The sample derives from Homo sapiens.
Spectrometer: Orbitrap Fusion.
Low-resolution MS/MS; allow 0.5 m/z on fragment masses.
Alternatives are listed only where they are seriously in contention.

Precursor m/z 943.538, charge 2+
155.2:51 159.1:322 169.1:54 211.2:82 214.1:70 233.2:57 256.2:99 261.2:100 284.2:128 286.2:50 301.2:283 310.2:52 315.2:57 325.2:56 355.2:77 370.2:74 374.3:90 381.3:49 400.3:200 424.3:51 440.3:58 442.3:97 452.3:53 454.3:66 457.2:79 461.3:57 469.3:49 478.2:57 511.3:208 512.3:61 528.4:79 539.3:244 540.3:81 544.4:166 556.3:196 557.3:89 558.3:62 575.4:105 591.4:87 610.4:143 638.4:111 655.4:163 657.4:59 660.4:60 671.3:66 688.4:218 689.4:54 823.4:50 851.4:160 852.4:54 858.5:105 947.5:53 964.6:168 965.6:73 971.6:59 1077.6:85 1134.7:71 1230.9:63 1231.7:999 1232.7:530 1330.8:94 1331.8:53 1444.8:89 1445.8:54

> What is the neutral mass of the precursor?
1885.061 Da = 2 × (m/z − 1.00728).

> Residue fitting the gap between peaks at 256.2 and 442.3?
Measured gap 186.1 versus residue mass 186.1: a match to tryptophan (W).

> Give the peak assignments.
1231.7,y10
1232.7,y10 iso1
159.1,imm. W
539.3,b5-NH3
556.3,b5
544.4,y4
655.4,b6
638.4,b6-NH3
858.5,y7
256.2,b3
442.3,b4
1330.8,y11
557.3,b5 iso1
1444.8,y12
540.3,b5-NH3 iso1
528.4,a5
1134.7,y9
657.4,y5
971.6,y8
1445.8,y12 iso1
1331.8,y11 iso1
155.2,y1
424.3,b4-H2O
381.3,y3

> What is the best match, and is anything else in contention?
VGVWNVPYISNIYLIK[+8.0142] (0.99)

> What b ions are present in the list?
b3, b4, b5 and b6.